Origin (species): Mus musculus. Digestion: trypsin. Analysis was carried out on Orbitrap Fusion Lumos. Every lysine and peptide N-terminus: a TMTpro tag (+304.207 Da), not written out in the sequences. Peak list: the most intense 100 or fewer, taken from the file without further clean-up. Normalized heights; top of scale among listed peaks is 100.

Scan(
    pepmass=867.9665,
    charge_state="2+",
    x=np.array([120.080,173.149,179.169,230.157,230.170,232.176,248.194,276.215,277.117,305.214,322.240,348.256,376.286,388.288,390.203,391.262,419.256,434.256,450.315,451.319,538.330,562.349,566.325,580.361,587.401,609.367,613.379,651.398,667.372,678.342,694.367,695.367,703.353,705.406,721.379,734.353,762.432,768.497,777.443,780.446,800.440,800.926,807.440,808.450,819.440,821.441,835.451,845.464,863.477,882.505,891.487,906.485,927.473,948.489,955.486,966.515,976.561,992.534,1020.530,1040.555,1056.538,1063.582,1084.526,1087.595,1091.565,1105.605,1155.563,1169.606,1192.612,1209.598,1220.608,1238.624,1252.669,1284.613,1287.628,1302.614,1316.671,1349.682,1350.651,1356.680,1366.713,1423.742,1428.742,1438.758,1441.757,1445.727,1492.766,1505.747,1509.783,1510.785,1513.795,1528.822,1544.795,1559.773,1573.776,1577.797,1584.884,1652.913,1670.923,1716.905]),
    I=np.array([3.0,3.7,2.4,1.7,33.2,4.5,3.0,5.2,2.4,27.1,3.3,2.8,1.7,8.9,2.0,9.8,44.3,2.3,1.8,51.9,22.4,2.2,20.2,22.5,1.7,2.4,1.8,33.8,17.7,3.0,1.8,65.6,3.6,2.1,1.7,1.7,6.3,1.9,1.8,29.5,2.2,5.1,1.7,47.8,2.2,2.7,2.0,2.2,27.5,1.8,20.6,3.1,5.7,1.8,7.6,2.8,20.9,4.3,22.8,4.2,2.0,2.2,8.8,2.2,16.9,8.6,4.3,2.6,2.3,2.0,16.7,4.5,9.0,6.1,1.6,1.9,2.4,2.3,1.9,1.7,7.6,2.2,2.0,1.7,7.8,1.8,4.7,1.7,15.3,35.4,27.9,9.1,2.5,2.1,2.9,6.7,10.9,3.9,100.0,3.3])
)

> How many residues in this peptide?
9 residues.

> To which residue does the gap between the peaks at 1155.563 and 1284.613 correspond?
Measured gap 129.050 versus residue mass 129.043: a match to glutamate (E).

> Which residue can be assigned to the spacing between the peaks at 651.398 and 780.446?
A gap of 129.048 fits glutamate (E), residue mass 129.043.

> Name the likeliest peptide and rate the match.
1) NFELM(+15.99)EAEK: 0.99

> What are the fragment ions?
mz,ion
120.080,imm F
277.117,int FE
305.214,cleaved tag
390.203,int FEL
391.262,a(1)
419.256,b(1)
451.319,y(1)
538.330,a(2)
562.349,y(2)-H2O
566.325,b(2)
580.361,y(2)
651.398,y(3)
667.372,a(3)
678.342,b(3)-NH3
695.367,b(3)
762.432,y(4)-H2O
780.446,y(4)
808.450,b(4)
863.477,y(5)-CH4SO
891.487,b(5)-CH4SO
927.473,y(5)
955.486,b(5)
976.561,y(6)-CH4SO
1020.530,b(6)-CH4SO
1040.555,y(6)
1056.538,a(6)
1084.526,b(6)
1091.565,b(7)-CH4SO
1105.605,y(7)-CH4SO
1155.563,b(7)
1169.606,y(7)
1220.608,b(8)-CH4SO
1252.669,y(8)-CH4SO
1284.613,b(8)
1316.671,y(8)

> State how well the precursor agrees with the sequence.
By calculation the m/z is 867.9650, which means an error of +1.7 ppm.

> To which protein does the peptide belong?
Erlin-1 (Erlin1, Q91X78), residues 184 to 192.